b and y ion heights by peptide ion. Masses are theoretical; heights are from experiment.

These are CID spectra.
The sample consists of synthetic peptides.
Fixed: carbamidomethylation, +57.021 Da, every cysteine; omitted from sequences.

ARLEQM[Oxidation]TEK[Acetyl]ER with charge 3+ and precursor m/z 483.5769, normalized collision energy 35
[175.119] 11 (y1)
[228.146] 4 (b2)
[237.637] 3 (y3^2)
[299.669] 14 (b5^2)
[302.158] 4 (y4^2)
[304.162] 14 (y2)
[341.230] 9 (b3)
[352.682] 7 (y5^2)
[373.187] 32 (b6^2)
[423.711] 19 (b7^2)
[426.200] 21 (y6^2)
[470.272] 33 (b4)
[474.267] 100 (y3)
[488.232] 2 (b8^2)
[490.229] 2 (y7^2)
[554.751] 18 (y8^2)
[573.285] 19 (b9^2)
[598.331] 30 (b5)
[603.310] 32 (y4)
[611.293] 5 (y9^2)
[637.806] 9 (b10^2)
[689.343] 2 (y10^2)
[704.357] 34 (y5)
[745.366] 8 (b6)
[846.414] 2 (b7)
[851.393] 3 (y6)
[975.456] 1 (b8)

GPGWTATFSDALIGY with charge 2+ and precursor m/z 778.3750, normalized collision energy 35
[239.103] 12 (y2)
[352.187] 17 (y3)
[398.182] 12 (b4)
[465.271] 10 (y4)
[499.230] 7 (b5)
[536.308] 8 (y5)
[570.267] 15 (b6)
[651.335] 19 (y6)
[671.315] 20 (b7)
[738.367] 54 (y7)
[818.383] 29 (b8)
[885.435] 20 (y8)
[905.415] 10 (b9)
[986.483] 15 (y9)
[1020.442] 14 (b10)
[1057.520] 7 (y10)
[1091.479] 24 (b11)
[1158.568] 17 (y11)
[1204.563] 100 (b12)
[1317.647] 51 (b13)
[1374.669] 14 (b14)

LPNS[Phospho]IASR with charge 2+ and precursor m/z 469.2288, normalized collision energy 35
[175.119] 8 (y1)
[211.144] 6 (b2)
[262.151] 9 (y2)
[307.139] 1 (y5^2)
[325.187] 6 (b3)
[333.188] 20 (y3)
[364.160] 14 (y6^2)
[412.687] 100 (y7^2)
[446.272] 17 (y4)
[492.185] 2 (b4)
[605.269] 3 (b5)
[613.271] 4 (y5)
[676.307] 4 (b6)
[727.313] 10 (y6)
[763.339] 4 (b7)
[824.366] 5 (y7)

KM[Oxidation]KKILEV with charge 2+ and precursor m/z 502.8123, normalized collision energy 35
[247.129] 3 (y2)
[276.138] 4 (b2)
[323.209] 1 (b5^2)
[360.213] 3 (y3)
[365.247] 2 (y6^2)
[379.751] 14 (b6^2)
[404.233] 6 (b3)
[438.765] 26 (y7^2)
[444.273] 100 (b7^2)
[473.297] 2 (y4)
[532.328] 2 (b4)
[601.392] 6 (y5)
[645.412] 7 (b5)
[729.487] 11 (y6)
[758.496] 13 (b6)
[876.522] 15 (y7)
[887.538] 1 (b7)